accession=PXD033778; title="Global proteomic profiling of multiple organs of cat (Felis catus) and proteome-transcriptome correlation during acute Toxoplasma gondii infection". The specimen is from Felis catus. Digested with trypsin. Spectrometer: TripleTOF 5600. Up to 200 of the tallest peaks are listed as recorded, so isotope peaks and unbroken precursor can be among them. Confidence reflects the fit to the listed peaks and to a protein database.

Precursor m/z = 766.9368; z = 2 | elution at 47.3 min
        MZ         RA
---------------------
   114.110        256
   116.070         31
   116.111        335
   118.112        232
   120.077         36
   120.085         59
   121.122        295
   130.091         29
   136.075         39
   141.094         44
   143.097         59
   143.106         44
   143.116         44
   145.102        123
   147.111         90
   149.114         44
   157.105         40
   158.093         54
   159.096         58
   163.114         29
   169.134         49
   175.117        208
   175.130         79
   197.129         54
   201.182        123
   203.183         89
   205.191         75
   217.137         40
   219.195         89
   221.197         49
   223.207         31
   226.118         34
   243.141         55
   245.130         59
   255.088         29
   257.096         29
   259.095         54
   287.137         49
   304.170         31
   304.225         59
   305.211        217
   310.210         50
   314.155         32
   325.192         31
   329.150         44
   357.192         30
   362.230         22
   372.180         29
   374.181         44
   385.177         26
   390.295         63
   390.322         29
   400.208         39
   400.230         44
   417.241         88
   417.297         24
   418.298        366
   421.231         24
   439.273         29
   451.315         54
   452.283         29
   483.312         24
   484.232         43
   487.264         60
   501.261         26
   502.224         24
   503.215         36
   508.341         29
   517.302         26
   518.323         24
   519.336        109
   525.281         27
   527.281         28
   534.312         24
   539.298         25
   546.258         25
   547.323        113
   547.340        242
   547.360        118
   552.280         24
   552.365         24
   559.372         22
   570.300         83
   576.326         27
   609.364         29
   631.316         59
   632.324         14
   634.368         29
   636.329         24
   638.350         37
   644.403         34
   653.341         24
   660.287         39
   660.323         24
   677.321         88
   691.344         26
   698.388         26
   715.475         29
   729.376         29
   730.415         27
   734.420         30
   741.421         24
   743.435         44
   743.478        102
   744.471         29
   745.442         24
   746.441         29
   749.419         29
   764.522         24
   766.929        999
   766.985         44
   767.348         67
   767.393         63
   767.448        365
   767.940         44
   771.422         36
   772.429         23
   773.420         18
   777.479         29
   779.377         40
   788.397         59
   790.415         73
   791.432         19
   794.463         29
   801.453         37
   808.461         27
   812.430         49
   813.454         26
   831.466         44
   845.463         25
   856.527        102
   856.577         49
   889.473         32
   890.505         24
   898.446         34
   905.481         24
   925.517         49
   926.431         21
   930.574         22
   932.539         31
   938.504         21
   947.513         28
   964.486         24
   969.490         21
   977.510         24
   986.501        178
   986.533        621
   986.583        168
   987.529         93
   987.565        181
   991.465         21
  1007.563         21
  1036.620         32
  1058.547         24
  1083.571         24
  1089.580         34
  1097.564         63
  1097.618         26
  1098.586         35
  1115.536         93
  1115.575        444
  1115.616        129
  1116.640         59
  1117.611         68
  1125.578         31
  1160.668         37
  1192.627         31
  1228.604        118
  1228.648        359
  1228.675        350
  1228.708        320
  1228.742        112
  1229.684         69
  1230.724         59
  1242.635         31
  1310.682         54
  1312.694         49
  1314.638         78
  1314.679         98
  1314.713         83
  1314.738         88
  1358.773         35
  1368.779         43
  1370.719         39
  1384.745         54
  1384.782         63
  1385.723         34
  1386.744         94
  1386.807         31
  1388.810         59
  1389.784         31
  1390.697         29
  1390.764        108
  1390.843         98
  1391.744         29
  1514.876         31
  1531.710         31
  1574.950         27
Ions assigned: {"175.117": "y1 +R", "417.241": "y3 +LE", "677.321": "y5 +ME", "790.415": "y6 +I", "889.473": "y7 +V", "986.533": "y8 +P", "1115.575": "y9 +E", "418.298": "b1 +[iTRAQ8plex]-L", "547.340": "b2 +E", "644.403": "b3 +P", "1116.640": "b7", "1358.773": "b9 +LE", "158.093": "y1-NH3", "287.137": "y2-NH3", "969.490": "y8-NH3", "1097.564": "y9-H2O", "390.295": "a1", "519.336": "a2", "503.215": "MELE internal", "570.300": "PVIME internal", "305.211": "tag ion", "114.110": "reporter", "116.111": "reporter", "118.112": "reporter", "121.122": "reporter", "987.529": "y8 iso1"}
Proposed sequence: [iTRAQ8plex]-LEPVIMELER (prob. 99%)
PTMs: an iTRAQ 8-plex tag on the N-terminus
Elemental formula: C61[13C]7H117N16[15N]O20S
Theoretical neutral mass: 1531.8587 Da
Mass error: +0.2 ppm
Stretches of unproven order: M6-E7, L8-E9